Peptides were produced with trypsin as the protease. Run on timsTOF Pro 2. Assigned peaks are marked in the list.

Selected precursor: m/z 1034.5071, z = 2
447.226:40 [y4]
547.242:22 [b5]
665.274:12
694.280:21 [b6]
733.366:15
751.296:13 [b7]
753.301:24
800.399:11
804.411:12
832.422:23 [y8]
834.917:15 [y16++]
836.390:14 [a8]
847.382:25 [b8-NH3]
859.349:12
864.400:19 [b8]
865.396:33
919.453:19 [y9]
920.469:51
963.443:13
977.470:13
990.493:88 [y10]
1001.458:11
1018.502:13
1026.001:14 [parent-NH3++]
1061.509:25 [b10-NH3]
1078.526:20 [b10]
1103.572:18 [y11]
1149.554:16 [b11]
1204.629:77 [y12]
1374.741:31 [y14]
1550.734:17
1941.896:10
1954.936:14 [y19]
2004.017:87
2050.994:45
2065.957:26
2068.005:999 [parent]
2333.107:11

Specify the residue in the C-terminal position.
Arginine, written R.

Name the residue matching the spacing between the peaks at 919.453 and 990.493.
The gap amounts to 71.040; the matching residue is alanine (A) at residue mass 71.037.

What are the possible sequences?
LGNDFM[+15.9949]GITLASSQAVSNAR [very high, 99%]

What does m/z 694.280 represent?
Peak at m/z 694.280, assigned b6: the first 6 residues (LGNDFM), charge 1+.

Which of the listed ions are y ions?
y4, y8, y9, y10, y11, y12, y14, y16 and y19.